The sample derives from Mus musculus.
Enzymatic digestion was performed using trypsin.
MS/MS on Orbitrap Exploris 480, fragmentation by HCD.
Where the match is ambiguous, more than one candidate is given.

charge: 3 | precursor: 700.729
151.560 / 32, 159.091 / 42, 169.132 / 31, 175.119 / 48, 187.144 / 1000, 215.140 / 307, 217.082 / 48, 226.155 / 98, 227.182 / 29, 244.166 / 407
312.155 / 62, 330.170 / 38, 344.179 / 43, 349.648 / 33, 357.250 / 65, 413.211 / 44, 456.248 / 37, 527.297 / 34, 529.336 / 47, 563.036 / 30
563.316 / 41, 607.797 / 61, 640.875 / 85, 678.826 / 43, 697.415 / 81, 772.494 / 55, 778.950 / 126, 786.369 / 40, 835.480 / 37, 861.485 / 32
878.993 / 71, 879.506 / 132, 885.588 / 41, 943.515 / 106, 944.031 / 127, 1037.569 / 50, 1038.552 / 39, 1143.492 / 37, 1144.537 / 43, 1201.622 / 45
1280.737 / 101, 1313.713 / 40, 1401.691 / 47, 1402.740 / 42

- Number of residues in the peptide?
  Peptide length = 19 residues.

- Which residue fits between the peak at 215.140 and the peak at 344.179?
  The spacing of 129.039 matches glutamate (E), whose residue mass is 129.043.

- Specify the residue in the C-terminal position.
  K = lysine.

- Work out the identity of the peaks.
  a2 at 187.144, b2 at 215.140, int ES at 217.082, y2-H2O at 226.155, y2 at 244.166, b3 at 344.179, y3 at 357.250, b4-H2O at 413.211, y12(2+) at 640.875, y13(2+) at 697.415, y7 at 772.494, y14(2+) at 778.950, y15(2+) at 835.480, y16(2+) at 878.993, y8 at 885.588, y17(2+) at 943.515, y12 at 1280.737

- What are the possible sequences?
  1. TLESLYLGSNHISSIKLPK (high)

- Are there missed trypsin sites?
  1 (after K16).

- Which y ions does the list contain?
  y2, y3, y7, y8, y12, y13, y14, y15, y16 and y17.

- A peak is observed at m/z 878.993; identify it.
  That peak, m/z 878.993, is y16(2+): the last 16 residues (SLYLGSNHISSIKLPK), charge 2+.